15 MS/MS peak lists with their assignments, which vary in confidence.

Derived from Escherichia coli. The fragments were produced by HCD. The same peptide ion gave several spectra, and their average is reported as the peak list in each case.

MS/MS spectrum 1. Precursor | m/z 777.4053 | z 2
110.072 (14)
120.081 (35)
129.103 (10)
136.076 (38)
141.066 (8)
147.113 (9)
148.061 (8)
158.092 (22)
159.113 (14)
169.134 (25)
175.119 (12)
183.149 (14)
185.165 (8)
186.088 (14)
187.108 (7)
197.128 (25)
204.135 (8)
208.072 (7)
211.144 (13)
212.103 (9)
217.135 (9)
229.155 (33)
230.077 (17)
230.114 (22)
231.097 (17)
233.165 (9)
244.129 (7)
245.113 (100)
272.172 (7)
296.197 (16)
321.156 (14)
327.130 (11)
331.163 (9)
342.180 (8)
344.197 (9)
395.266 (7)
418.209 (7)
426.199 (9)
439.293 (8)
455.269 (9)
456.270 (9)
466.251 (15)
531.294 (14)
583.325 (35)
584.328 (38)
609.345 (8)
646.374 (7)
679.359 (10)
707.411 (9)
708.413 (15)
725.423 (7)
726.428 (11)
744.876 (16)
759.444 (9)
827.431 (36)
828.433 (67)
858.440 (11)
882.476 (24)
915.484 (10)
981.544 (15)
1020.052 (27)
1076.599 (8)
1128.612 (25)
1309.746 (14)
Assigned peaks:
- 147.113: y1 +K
- 882.476: y8
- 981.544: y9 +V
- 1128.612: y10 +F
- 230.077: b2 +DN
- 327.130: b3 +P
- 426.199: b4 +V
- 129.103: y1-H2O
- 120.081: imm(F)
Call: DNPVFVGSSLMFLK [90%]
Molecular formula: C72H112N16O20S

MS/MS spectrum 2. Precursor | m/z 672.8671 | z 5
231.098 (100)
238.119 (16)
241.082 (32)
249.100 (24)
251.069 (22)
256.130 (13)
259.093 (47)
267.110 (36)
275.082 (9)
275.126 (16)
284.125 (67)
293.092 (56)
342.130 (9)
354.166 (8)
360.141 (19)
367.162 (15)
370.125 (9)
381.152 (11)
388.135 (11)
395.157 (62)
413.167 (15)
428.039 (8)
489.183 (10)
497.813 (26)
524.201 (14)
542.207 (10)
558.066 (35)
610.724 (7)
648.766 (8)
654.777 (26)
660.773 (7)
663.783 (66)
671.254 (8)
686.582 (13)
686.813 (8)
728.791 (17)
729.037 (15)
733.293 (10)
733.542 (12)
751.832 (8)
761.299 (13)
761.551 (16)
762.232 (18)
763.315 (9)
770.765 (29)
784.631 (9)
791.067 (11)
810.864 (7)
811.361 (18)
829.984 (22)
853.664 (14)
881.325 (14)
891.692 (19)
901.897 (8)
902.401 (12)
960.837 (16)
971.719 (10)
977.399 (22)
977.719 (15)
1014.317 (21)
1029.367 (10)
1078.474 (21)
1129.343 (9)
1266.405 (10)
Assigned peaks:
- 293.092: y3 +C[+57.0215]GG
- 762.232: y7
- 1014.317: y9 +HD
- 1129.343: y10 +D
- 1266.405: y11 +H
- 770.765: y13^2 +HH
- 960.837: y17^2
- 1029.367: y18^2 +H
- 686.582: y18^3
- 829.984: y22^3
- 853.664: y23^3 +A
- 275.082: y3-H2O
- 284.125: b3-H2O
- 413.167: b4-H2O
- 542.207: b5-H2O
- 671.254: b6-H2O
- 901.897: b17-H2O^2
- 342.130: internal TEE-H2O
- 360.141: internal TEE
- 370.125: internal EEE-H2O
- 381.152: internal GAHD
- 388.135: internal EEE
- 489.183: internal TEEE
- 902.401: b17-H2O^2+i
Call: EATEEELAHGHVHGAHDHHHDHDHDGC[+57.0215]C[+57.0215]GG [90%]
Molecular formula: C134H186N50O50S2

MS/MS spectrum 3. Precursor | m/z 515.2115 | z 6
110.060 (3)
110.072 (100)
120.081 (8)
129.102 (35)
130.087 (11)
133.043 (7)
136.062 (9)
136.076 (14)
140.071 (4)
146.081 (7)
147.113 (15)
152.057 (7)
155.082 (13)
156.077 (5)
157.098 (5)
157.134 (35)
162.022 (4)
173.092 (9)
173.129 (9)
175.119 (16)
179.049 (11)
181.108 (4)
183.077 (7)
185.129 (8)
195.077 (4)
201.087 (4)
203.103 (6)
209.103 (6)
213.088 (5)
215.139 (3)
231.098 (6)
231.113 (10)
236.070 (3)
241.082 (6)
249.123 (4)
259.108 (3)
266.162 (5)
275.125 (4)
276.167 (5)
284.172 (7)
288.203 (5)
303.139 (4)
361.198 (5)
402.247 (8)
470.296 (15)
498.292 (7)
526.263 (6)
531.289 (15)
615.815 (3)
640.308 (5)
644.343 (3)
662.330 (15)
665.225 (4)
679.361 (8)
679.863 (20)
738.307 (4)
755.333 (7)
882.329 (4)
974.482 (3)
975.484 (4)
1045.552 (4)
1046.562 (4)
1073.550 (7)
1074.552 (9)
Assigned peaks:
- 179.049: y1 +C[+57.0215]
- 236.070: y2 +G
- 201.087: b2 +EA
- 183.077: b2-H2O
- 173.092: a2
- 110.072: imm(H)
- 133.043: imm(C(cam))
Call: EATEEELAHGHVHGAHDHHHDHDHDGC[+57.0215] [60%]; or something else [40%]

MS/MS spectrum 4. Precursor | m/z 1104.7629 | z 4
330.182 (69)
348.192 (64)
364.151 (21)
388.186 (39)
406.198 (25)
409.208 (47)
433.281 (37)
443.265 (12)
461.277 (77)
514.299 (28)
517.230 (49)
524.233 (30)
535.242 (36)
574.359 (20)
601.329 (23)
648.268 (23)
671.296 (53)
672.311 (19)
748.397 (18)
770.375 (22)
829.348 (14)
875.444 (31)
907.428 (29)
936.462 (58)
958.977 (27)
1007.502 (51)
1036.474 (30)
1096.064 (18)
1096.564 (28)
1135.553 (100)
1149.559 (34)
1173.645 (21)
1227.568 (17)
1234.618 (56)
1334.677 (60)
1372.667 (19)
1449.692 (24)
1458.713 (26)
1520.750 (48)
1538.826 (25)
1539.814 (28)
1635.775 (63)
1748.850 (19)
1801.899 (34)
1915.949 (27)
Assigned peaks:
- 514.299: y4
- 601.329: y5 +S
- 748.397: y6 +F
- 936.462: y8 +GM
- 1007.502: y9 +A
- 1135.553: y10 +Q
- 1234.618: y11 +V
- 1458.713: y13 +SH
- 1801.899: y16 +PVF
- 406.198: b3 +EIY
- 535.242: b4 +E
- 829.348: b6 +MY
- 1635.775: y28-H2O^2
- 388.186: b3-H2O
- 517.230: b4-H2O
- 648.268: b5-H2O
- 364.151: internal YEA
Call: EIYEMYEAVSM[+15.9949]QPSLRSEYEYPVFSHVQAGMFSPELR [90%]
Molecular formula: C198H291N47O62S3

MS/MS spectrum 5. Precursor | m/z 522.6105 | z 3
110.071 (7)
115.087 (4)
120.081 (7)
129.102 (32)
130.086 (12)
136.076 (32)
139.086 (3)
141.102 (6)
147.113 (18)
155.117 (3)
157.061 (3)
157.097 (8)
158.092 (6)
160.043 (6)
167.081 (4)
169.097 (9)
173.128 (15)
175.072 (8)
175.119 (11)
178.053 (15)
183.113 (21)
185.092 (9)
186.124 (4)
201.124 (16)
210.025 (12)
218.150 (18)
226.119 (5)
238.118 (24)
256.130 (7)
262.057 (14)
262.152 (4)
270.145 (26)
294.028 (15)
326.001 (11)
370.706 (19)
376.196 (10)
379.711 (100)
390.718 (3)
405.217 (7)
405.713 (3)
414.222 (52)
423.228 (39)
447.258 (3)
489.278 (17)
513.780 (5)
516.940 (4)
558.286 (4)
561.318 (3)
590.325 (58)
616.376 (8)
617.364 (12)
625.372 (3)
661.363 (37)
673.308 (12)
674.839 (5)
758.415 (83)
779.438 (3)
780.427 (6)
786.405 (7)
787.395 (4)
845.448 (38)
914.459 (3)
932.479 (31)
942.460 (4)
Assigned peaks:
- 147.113: y1 +K
- 218.150: y2 +A
- 617.364: y6
- 780.427: y7 +Y
- 390.718: y7^2
- 447.258: y8^2 +L
- 561.318: y10^2 +LD
- 625.372: y11^2 +K
- 558.286: b5
- 673.308: b6 +D
- 786.405: b7 +L
- 674.839: b12^2
- 129.102: y1-H2O
- 130.086: y1-NH3
- 201.124: y2-NH3
- 175.072: a2
- 758.415: a7
- 516.940: parent-NH3^3
- 136.076: imm(Y)
- 787.395: b7+i
Call: DSNKLDLYGKVN[+0.9840]AK [98%]
Molecular formula: C68H112N18O24

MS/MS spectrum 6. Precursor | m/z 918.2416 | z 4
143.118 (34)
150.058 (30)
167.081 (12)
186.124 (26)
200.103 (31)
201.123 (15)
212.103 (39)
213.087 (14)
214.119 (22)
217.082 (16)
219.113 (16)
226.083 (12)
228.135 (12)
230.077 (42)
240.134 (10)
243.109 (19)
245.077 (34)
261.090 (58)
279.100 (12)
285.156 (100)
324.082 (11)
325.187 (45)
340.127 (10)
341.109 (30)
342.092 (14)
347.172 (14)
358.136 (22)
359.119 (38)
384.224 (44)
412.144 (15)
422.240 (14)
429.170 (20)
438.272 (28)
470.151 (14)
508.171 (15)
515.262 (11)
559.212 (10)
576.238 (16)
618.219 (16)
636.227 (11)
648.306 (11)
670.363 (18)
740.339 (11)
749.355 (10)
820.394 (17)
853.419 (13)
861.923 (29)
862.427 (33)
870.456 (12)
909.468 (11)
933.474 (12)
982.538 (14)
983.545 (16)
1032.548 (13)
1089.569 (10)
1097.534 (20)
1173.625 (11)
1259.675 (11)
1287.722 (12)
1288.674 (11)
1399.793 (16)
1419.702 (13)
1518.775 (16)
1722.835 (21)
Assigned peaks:
- 670.363: y6
- 982.538: y9 +AQL
- 217.082: b2 +ES
- 429.170: b4-NH3
- 983.545: y9+i
Call: ESTQN[+0.9840]KLNEIVAIYQKLTGNTLEVAQLHSTLGR [20%]; or ESTQNKLNEIVAIYQKLTGN[+0.9840]TLEVAQLHSTLGR [20%]; or ESTQNKLN[+0.9840]EIVAIYQKLTGNTLEVAQLHSTLGR [20%]; or something else [40%]

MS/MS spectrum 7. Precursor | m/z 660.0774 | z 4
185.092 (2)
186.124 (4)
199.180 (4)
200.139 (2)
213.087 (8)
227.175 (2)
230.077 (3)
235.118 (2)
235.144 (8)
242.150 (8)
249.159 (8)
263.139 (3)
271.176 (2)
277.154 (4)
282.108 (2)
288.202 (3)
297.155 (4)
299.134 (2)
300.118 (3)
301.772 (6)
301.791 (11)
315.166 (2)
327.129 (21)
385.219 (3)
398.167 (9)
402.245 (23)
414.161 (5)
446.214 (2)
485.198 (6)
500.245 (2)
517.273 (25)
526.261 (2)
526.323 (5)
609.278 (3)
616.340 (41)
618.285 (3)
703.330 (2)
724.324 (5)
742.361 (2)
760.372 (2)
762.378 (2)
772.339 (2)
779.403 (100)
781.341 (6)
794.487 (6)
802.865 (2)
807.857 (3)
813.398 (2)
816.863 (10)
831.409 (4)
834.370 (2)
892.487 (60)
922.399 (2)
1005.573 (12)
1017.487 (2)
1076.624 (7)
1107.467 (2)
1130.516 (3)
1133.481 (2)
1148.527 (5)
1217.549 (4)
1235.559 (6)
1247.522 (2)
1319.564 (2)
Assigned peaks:
- 288.202: y2 +IR
- 402.245: y3 +N
- 517.273: y4 +D
- 616.340: y5 +V
- 779.403: y6 +Y
- 892.487: y7 +I
- 1005.573: y8 +L
- 315.166: b3 +EGK
- 526.261: b5 +PN
- 760.372: b7 +PH
- 831.409: b8 +A
- 1017.487: b9 +W
- 1148.527: b10 +M
- 1235.559: b11 +S
- 618.285: b11^2
- 724.324: b13^2 +PD
- 781.341: b14^2 +N
- 816.863: b15^2 +A
- 271.176: y2-NH3
- 385.219: y3-NH3
- 500.245: y4-NH3
- 762.378: y6-NH3
- 297.155: b3-H2O
- 742.361: b7-H2O
- 813.398: b8-H2O
- 1130.516: b10-H2O
- 1217.549: b11-H2O
- 609.278: b11-H2O^2
- 772.339: b14-H2O^2
- 807.857: b15-H2O^2
- 185.092: internal SP
- 186.124: internal GK
- 199.180: internal LI-CO
- 213.087: internal PD
- 227.175: internal LI
- 230.077: internal DN
- 235.118: internal PH
- 235.144: internal YV-CO
- 249.159: internal IY-CO
- 263.139: internal YV
- 277.154: internal IY
- 282.108: internal SPD-H2O
- 300.118: internal SPD
- 327.129: internal PDN
- 398.167: internal PDNA
- 414.161: internal SPDN
- 446.214: internal PNPH
- 703.330: internal PNPHAW
Call: EGKPNPHAWMSPDNALIYVDNIR [99%]
Molecular formula: C117H177N33O35S

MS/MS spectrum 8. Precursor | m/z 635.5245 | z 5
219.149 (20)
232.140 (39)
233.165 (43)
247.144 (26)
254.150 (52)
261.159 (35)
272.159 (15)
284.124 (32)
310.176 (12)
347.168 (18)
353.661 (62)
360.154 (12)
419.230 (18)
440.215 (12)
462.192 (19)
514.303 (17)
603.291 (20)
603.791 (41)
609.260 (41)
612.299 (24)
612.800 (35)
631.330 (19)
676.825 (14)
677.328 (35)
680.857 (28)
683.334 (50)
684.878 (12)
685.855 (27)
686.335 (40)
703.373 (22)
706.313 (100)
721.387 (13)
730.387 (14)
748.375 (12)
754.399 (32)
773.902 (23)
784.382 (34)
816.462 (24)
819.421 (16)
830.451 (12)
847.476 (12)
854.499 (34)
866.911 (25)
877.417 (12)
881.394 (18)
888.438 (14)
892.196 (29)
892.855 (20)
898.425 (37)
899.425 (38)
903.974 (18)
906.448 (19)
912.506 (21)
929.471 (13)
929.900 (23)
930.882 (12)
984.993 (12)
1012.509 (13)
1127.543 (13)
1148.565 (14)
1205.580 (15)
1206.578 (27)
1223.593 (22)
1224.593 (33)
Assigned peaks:
- 847.476: y7
- 1148.565: y10 +DAD
- 631.330: y11^2 +I
- 680.857: y12^2 +V
- 754.399: y13^2 +F
- 903.974: y16^2 +DAL
- 830.451: y7-NH3
- 440.215: b9-NH3^2
- 898.425: b18-H2O^2
- 1223.593: b24-H2O^2
Call: E[-18.0106]NSLGGIKDM[+15.9949]GGLPDALFVIDADHEHIAIK [60%]; or something else [40%]

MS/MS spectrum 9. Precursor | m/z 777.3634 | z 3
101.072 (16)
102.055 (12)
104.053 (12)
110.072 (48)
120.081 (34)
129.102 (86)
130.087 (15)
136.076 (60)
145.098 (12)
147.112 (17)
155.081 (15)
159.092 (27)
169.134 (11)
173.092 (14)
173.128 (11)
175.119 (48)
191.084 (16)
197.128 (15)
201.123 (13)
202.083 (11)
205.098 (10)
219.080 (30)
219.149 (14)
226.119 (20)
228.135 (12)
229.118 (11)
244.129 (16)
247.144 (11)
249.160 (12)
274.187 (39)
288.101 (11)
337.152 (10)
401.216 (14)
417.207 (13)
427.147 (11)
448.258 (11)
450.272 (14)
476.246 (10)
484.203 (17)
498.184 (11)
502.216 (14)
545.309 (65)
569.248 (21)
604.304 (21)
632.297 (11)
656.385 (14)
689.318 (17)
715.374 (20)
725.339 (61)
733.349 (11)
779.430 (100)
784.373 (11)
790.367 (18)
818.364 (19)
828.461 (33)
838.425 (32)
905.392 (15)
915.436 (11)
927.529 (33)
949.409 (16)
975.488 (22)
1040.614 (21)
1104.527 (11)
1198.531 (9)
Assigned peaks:
- 175.119: y1 +R
- 569.248: y4 +YAC[+57.0215]
- 725.339: y6 +GV
- 838.425: y7 +L
- 975.488: y8 +H
- 1104.527: y9 +E
- 502.216: b4
- 484.203: b4-H2O
- 102.055: a1
- 110.072: imm(H)
- 136.076: imm(Y)
Call: EDKEVYIADYEHLGVYAC[+57.0215]R [90%]
Molecular formula: C103H152N26O34S

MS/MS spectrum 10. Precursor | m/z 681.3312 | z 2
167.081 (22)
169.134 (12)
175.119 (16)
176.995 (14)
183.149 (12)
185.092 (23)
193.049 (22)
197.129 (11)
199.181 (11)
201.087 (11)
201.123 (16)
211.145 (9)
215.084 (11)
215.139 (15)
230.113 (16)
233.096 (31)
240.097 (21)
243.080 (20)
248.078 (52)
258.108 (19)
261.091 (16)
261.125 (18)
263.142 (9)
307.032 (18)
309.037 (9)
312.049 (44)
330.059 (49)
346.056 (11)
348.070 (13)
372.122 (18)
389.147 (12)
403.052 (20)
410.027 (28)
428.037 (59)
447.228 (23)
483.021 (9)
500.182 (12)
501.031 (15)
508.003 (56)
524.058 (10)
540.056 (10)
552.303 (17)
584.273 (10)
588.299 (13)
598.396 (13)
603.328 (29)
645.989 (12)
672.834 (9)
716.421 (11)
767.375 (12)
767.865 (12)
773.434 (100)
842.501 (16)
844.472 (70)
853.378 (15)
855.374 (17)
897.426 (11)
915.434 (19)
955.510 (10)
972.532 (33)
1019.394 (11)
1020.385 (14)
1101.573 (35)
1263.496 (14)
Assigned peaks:
- 263.142: y2 +LM
- 447.228: y4 +PS
- 603.328: y5 +R
- 716.421: y6 +L
- 773.434: y7 +G
- 844.472: y8 +A
- 972.532: y9 +Q
- 1101.573: y10 +E
- 261.091: b2 +EM
- 915.434: b8
- 955.510: y9-NH3
- 243.080: b2-H2O
- 372.122: b3-H2O
- 500.182: b4-H2O
- 897.426: b8-H2O
- 233.096: a2
- 389.147: internal MEQ
Call: EMEQAGLRPSLM [99%]
Molecular formula: C56H96N16O19S2

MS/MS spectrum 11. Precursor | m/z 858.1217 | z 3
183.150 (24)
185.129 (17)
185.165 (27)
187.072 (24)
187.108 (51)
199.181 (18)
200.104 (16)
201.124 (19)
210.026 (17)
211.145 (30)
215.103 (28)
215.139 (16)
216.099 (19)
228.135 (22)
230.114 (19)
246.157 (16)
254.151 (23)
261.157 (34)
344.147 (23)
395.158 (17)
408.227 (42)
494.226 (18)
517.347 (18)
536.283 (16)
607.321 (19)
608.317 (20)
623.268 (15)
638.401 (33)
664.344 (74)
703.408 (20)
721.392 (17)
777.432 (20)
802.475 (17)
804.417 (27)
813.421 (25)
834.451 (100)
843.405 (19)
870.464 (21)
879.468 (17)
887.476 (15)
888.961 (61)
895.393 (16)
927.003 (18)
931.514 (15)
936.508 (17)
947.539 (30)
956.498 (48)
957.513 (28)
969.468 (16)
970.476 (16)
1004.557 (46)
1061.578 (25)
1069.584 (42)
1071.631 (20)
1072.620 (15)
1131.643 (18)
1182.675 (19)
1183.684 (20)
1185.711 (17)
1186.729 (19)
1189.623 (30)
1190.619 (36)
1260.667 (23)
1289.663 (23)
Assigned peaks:
- 261.157: y3 +GGK
- 408.227: y4 +F
- 536.283: y5 +Q
- 607.321: y6 +A
- 664.344: y7 +G
- 777.432: y8 +L
- 834.451: y9 +G
- 947.539: y10 +L
- 1190.619: y12 +QN[+0.9840]
- 215.103: b2 +DV
- 344.147: b3 +E
- 843.405: b7
- 956.498: b8 +L
- 1069.584: b9 +L
- 1182.675: b10 +I
- 813.421: b14^2
- 804.417: b14-H2O^2
- 187.108: a2
- 200.104: internal AQ
- 228.135: internal GLG
- 957.513: b8+i
- 1183.684: b10+i
Call: DVELEKELLIEAQN[+0.9840]LGLGAQFGGK [85%]; or DVELEKELLIEAQ[+0.9840]NLGLGAQFGGK [10%]
Molecular formula: C114H186N28O39

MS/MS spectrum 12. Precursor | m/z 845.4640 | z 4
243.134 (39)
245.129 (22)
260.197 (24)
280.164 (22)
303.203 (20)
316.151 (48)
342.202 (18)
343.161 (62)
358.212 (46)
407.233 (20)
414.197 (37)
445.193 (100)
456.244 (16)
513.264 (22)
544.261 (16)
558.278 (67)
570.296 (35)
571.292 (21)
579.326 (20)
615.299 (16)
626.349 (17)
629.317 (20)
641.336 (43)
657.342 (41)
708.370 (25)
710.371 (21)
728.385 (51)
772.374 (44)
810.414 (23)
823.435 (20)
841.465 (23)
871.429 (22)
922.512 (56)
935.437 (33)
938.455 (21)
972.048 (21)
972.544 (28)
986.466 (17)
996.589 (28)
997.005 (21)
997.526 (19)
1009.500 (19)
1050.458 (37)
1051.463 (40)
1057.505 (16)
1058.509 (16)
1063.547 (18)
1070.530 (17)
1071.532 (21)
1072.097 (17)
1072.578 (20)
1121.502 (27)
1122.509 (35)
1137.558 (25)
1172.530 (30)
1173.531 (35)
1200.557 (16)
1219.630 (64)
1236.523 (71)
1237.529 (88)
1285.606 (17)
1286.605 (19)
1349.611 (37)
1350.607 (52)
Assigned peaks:
- 303.203: y3 +VGK
- 996.589: y11
- 922.512: y19^2
- 972.048: y20^2 +V
- 1072.097: y22^2 +SL
- 938.455: b8
- 1009.500: b9 +A
- 1137.558: b11 +AG
- 1070.530: b21-NH3^2
- 972.544: y20^2+i
Call: EPMPQELIAAGVSLVSFSGDKLLGGPQAGIIVGK [60%]; or something else [40%]

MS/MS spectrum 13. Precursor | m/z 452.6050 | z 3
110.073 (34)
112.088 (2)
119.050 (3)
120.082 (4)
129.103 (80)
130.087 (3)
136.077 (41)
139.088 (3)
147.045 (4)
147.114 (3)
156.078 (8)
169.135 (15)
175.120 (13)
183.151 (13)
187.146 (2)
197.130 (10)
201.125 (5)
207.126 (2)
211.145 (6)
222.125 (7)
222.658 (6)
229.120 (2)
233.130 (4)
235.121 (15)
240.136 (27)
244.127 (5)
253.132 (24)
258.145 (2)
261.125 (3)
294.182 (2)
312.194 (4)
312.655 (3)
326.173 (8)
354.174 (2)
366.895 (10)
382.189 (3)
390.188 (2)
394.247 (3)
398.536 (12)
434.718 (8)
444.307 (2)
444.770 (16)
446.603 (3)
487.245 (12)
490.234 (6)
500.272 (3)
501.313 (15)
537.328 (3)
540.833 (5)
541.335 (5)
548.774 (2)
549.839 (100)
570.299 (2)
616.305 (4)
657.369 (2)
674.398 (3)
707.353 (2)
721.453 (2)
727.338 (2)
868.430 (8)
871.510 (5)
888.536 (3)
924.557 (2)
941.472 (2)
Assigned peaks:
- 175.120: y1 +R
- 444.307: y3 +IR
- 222.658: y3^2
- 674.398: y5 +TE
- 394.247: y6^2 +I
- 888.536: y7 +T
- 444.770: y7^2
- 501.313: y8^2 +L
- 549.839: y9^2 +P
- 366.895: y9^3
- 258.145: b2 +EK
- 657.369: y5-NH3
- 871.510: y7-NH3
- 540.833: y9-H2O^2
- 240.136: b2-H2O
- 446.603: parent-H2O^3
- 294.182: internal PLT-H2O
- 312.194: internal PLT
- 112.088: imm(R-NH3)
- 541.335: y9-H2O^2+i
Call: EKPLTITEIRR [99%]
Molecular formula: C59H106N18O18

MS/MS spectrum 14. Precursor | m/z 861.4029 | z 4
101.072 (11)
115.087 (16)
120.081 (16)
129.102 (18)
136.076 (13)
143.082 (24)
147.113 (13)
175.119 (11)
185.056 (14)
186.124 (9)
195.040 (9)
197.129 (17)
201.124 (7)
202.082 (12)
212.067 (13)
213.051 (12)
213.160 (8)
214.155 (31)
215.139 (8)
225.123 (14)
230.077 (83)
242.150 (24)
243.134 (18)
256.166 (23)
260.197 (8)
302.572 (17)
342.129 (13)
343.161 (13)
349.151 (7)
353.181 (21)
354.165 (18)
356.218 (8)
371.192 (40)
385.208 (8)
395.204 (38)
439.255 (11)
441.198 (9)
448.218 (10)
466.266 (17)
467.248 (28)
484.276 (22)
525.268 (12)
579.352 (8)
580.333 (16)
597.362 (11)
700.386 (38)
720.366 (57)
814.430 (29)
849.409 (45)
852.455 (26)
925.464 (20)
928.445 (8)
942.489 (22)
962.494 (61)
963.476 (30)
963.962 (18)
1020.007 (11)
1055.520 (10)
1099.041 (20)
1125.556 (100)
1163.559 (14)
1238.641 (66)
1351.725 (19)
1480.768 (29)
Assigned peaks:
- 147.113: y1 +K
- 260.197: y2 +I
- 700.386: y6
- 814.430: y7 +N
- 942.489: y8 +Q
- 230.077: b2 +DN
- 343.161: b3 +L
- 129.102: y1-H2O
- 212.067: b2-H2O
- 213.051: b2-NH3
- 202.082: a2
- 342.129: internal PDE
- 441.198: internal PDEV
- 101.072: imm(Q)
- 120.081: imm(F)
- 136.076: imm(Y)
Call: DNLSEFFNIEHDKFIYC[+57.0215]DNVQNPDEVIK [90%]
Molecular formula: C153H224N38O51S

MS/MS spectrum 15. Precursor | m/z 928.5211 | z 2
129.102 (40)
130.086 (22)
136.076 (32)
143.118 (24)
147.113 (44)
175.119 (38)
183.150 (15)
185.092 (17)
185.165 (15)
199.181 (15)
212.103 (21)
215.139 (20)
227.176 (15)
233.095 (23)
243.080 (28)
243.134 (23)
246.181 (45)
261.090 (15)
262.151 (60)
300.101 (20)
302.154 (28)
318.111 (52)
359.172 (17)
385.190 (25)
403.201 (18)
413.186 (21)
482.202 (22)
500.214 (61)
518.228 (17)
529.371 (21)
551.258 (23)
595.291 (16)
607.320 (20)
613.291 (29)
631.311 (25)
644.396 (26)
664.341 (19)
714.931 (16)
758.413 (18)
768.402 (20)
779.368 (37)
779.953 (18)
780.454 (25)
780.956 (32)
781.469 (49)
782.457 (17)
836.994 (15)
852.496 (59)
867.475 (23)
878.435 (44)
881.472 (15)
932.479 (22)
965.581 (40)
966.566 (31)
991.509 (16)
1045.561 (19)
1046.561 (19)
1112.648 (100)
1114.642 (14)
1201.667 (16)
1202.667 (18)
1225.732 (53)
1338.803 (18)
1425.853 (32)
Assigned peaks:
- 147.113: y1 +K
- 246.181: y2 +V
- 529.371: y5 +LAV
- 644.396: y6 +D
- 781.469: y7 +H
- 852.496: y8 +A
- 965.581: y9 +I
- 1112.648: y10 +F
- 1225.732: y11 +I
- 1338.803: y12 +L
- 1425.853: y13 +S
- 261.090: b2 +EM
- 318.111: b3 +G
- 518.228: b5 +LS
- 631.311: b6 +L
- 664.341: b12^2
- 129.102: y1-H2O
- 130.086: y1-NH3
- 243.080: b2-H2O
- 300.101: b3-H2O
- 413.186: b4-H2O
- 500.214: b5-H2O
- 613.291: b6-H2O
- 233.095: a2
- 199.181: internal LI-CO
- 227.176: internal LI
- 302.154: internal MGL
Call: EMGLSLIFIAHDLAVVK [99%]
Molecular formula: C86H142N20O23S